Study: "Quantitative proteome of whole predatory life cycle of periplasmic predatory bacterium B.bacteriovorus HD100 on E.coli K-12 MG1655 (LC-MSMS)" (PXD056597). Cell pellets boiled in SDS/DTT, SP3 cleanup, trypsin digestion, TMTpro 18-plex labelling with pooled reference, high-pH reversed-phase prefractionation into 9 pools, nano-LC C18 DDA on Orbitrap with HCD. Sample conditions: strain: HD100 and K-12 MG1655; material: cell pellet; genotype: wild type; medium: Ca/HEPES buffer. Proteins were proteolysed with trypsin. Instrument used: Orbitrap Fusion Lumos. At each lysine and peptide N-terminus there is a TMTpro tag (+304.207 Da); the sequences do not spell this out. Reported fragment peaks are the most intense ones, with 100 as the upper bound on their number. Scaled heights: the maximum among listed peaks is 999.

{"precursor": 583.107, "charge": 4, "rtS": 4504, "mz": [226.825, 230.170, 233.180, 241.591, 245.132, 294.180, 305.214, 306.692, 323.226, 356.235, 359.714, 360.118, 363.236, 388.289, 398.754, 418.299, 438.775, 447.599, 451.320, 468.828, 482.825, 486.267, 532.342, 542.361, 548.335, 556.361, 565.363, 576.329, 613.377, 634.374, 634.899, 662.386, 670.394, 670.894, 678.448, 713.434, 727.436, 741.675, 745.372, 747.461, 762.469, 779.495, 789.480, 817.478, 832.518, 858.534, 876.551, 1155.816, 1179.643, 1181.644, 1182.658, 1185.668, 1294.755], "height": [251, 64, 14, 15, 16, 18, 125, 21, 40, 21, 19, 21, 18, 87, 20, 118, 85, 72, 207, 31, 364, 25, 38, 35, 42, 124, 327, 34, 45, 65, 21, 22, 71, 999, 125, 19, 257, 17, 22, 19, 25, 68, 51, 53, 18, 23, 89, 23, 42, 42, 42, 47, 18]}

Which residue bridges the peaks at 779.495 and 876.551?
Gap of 97.056 observed, consistent with residue mass 97.053 for proline (P).

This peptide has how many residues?
12 residues in total.

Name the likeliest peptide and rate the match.
- LNKFNDLPTLNK: 99%

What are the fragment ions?
cleaved tag = 305.214, b1 = 418.299, y5++ = 438.775, y1 = 451.320, b3++ = 482.825, b2 = 532.342, y2-NH3 = 548.335, b4++ = 556.361, y2 = 565.363, b5++ = 613.377, b6-NH3++ = 662.386, b6++ = 670.894, y3 = 678.448, b7++ = 727.436, y4-NH3 = 762.469, y4 = 779.495, b9-H2O++ = 817.478, y5-H2O = 858.534, y5 = 876.551

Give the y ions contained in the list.
y1, y2, y3, y4 and y5.

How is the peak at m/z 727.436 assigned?
m/z 727.436 corresponds to b7++, i.e. the first 7 residues (LNKFNDL), charge 2+.

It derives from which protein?
2-oxoadipate dioxygenase/decarboxylase (Bd2420, Q6MKH3), residues 172 to 183.